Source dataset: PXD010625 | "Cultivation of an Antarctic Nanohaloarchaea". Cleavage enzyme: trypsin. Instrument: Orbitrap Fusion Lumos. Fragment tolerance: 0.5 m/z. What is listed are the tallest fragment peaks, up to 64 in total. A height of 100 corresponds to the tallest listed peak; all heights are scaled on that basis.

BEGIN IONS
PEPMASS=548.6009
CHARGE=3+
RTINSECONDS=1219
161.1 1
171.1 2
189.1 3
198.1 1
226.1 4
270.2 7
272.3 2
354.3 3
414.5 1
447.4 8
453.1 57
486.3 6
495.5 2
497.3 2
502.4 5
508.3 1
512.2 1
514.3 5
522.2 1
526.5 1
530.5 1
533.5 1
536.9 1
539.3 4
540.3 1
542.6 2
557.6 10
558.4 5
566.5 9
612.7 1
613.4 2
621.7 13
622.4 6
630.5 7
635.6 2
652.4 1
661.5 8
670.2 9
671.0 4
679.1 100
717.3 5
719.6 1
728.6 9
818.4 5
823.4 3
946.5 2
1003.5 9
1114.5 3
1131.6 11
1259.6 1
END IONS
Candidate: STVPQQGQTGYH(+57.02)QR [85%]; alternatively anything else [15%]
Modified residues: carbamidomethylation on H12 | Monoisotopic mass: 1642.7812 Da | Bonds covered: 9 of 13 | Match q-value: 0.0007
Ions assigned: 171.1 b2-H2O; 189.1 b2; 270.2 b3-H2O; 453.1 y11+++; 486.3 y12+++; 497.3 y3; 502.4 y8++; 557.6 y9-H2O++ or y9-NH3++; 566.5 y9++; 621.7 y10-H2O++ or y10-NH3++; 630.5 y10++; 670.2 y11-H2O++ or y11-NH3++; 679.1 y11++; 717.3 y5; 728.6 y12++; 818.4 y6; 946.5 y7; 1003.5 y8; 1114.5 y9-NH3; 1131.6 y9; 1259.6 y10